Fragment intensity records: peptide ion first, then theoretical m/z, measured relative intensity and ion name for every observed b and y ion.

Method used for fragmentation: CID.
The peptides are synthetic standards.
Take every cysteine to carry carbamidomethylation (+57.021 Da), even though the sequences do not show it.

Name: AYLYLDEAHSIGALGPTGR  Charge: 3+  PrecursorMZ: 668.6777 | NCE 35
235.108,3 b2
348.192,4 b3
364.706,2 y8++
430.241,41 y4
487.262,84 y5
511.255,3 b4
533.294,2 y11++
538.756,1 b9++
568.812,3 y12++
582.272,5 b10++
600.346,11 y6
624.339,3 b5
633.333,3 y13++
638.814,14 b11++
690.847,8 y14++
702.843,64 b13++
728.405,23 y8
739.366,1 b6
747.389,11 y15++
759.385,100 b14++
787.896,76 b15++
828.921,21 y16++
868.409,1 b7
885.463,18 y17++
886.946,6 b17++
939.446,2 b8
1163.537,2 b10
1276.621,3 b11
1333.642,1 b12
1404.679,5 b13

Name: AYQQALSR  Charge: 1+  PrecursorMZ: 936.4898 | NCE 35
363.166,24 b3
375.235,10 y3
446.272,28 y4
491.225,26 b4
562.262,100 b5
574.331,14 y5
675.346,36 b6
702.389,15 y6
762.378,10 b7
865.453,6 y7

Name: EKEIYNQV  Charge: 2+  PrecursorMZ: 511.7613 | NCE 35
246.145,25 y2
258.145,6 b2
360.188,100 y3
387.187,8 b3
389.193,8 b6++
447.240,2 y7++
453.222,50 b7++
500.271,46 b4
523.251,89 y4
636.335,15 y5
663.335,40 b5
765.378,31 y6
777.378,15 b6
905.436,18 b7

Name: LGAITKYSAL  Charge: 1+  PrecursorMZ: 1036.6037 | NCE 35
453.234,1 y4
456.282,5 b5
581.329,10 y5
584.377,13 b6
682.377,17 y6
747.440,63 b7
795.461,5 y7
834.472,41 b8
866.498,3 y8
905.509,100 b9
923.520,4 y9

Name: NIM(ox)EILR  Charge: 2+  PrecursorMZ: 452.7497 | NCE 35
175.119,9 y1
228.134,23 b2
288.203,12 y2
339.186,8 y5++
375.170,9 b3
395.728,16 y6++
401.287,14 y3
504.212,4 b4
530.330,20 y4
617.296,6 b5
677.365,100 y5
730.380,6 b6

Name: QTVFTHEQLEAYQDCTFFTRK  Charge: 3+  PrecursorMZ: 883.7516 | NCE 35
303.214,2 y2
329.182,4 b3
404.262,4 y3
476.250,2 b4
480.242,46 y7++
486.233,2 b8++
537.755,11 y8++
542.775,9 b9++
551.330,14 y4
601.785,7 y9++
607.296,5 b10++
642.815,4 b11++
683.316,27 y10++
698.398,20 y5
714.357,5 b6
718.835,38 y11++
724.346,4 b12++
783.356,20 y12++
788.376,4 b13++
799.446,16 y6
839.898,23 y13++
843.400,14 b7
845.889,5 b14++
903.928,12 y14++
959.477,32 y7
968.449,45 y15++
971.458,2 b8
976.428,4 b16++
1036.978,100 y16++
1049.962,5 b17++
1074.504,32 y8
1084.542,4 b9
1087.502,86 y17++
1123.497,4 b18++
1161.036,93 y18++
1202.562,23 y9
1210.571,55 y19++
1213.585,4 b10
1252.071,21 b20++
1261.094,5 y20++
1365.626,7 y10
1436.663,7 y11
1565.705,2 y12

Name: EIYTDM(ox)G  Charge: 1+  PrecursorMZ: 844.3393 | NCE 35
338.102,19 y3
406.197,1 b3
439.149,31 y4
602.213,100 y5
622.272,11 b5
715.297,10 y6
769.307,23 b6

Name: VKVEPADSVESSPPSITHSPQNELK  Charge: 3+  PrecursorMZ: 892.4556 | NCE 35
327.239,3 b3
456.282,10 b4
476.746,2 y8++
503.282,1 y4
527.270,2 y9++
553.334,2 b5
624.372,1 b6
631.341,1 y5
663.333,2 b13++
675.854,2 y12++
711.859,3 b14++
724.381,51 y13++
728.394,19 y6
739.398,12 b7
755.375,3 b15++
767.897,6 y14++
811.917,9 b16++
815.426,20 y7
826.430,3 b8
862.441,4 b17++
875.934,7 y16++
925.499,6 b9
930.971,5 b18++
952.485,10 y8
968.984,26 y18++
974.487,8 b19++
1023.013,1 b20++
1026.498,5 y19++
1053.532,15 y9
1054.542,13 b10
1062.016,2 y20++
1087.042,2 b21++
1110.543,100 y21++
1141.573,3 b11
1144.064,1 b22++
1166.616,22 y10
1175.064,30 y22++
1208.585,16 b23++
1224.598,77 y23++
1228.606,22 b12
1253.648,2 y11
1265.127,8 b24++
1350.701,7 y12
1447.754,14 y13
1534.786,2 y14
1621.818,3 y15
1622.827,3 b16
1723.875,1 b17

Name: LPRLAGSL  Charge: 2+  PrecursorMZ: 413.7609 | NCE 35
132.102,24 y1
211.144,14 b2
219.134,14 y2
276.155,9 y3
304.698,1 b6++
347.193,14 y4
348.214,63 b7++
357.219,58 y7++
367.245,11 b3
460.277,5 y5
480.329,8 b4
551.366,30 b5
608.388,26 b6
616.378,17 y6
695.420,100 b7
713.430,32 y7

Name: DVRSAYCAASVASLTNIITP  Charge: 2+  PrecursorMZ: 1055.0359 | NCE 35
371.204,2 b3
443.286,1 y4
529.273,3 b5
557.329,1 y5
626.293,1 b12++
658.377,2 y6
692.336,5 b6
726.351,3 b14++
771.461,1 y7
776.875,3 b15++
833.896,6 b16++
852.367,5 b7
858.493,5 y8
890.438,45 b17++
923.404,10 b8
929.530,14 y9
946.980,37 b18++
947.988,17 y18++
994.441,15 b9
997.504,100 b19++
1028.599,4 y10
1081.473,5 b10
1115.631,2 y11
1180.542,27 b11
1186.668,2 y12
1251.579,18 b12
1338.611,4 b13
1417.736,1 y14
1451.695,10 b14
1552.742,4 b15
1666.785,2 b16
1779.869,4 b17
1892.953,5 b18
1894.969,3 y18